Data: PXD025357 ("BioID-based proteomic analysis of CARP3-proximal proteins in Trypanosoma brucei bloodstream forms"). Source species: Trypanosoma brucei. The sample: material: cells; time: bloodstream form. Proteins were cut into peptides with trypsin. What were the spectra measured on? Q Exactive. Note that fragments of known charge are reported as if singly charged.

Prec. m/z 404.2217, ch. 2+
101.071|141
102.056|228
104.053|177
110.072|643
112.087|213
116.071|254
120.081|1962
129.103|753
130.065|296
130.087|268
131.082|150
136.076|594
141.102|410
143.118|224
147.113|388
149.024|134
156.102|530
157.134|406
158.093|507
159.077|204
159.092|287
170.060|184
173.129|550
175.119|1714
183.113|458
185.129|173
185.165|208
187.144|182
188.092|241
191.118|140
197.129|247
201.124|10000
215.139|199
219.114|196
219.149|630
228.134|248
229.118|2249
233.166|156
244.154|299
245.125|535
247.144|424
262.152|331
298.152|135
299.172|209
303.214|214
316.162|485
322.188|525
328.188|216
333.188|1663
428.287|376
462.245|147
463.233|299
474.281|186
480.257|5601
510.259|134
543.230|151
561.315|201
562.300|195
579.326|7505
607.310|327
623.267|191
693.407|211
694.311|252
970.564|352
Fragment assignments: [(175.12, "y1+ +R"), (262.15, "y2+ +S"), (333.19, "y3+ +A"), (480.26, "y4+ +F"), (579.33, "y5+ +V"), (229.12, "b2+ +DI"), (328.19, "b3+ +V"), (158.09, "y1-NH3+"), (245.13, "y2-NH3+"), (316.16, "y3-NH3+"), (462.25, "y4-H2O+"), (463.23, "y4-NH3+"), (561.32, "y5-H2O+"), (562.30, "y5-NH3+"), (201.12, "a2+"), (131.08, "int AS-CO"), (159.08, "int AS"), (191.12, "int FA-CO"), (219.11, "int FA"), (219.15, "int VF-CO"), (247.14, "int VF"), (112.09, "Imm-R-NH3"), (120.08, "Imm-F")]
Peptide: DIVFASR
How sure: 99%
PTMs: none | Calculated monoisotopic mass: 806.4287 Da | Precursor mass error: +0.2 ppm | Matched intensity: 75% | Bond coverage: 5 of 6 | Source protein: Post-transcriptional regulator MKT1 (MKT1, Q587E3) | Location: 566-572 | Taxon: Trypanosoma brucei | Precursor neutral mass: 806.429 Da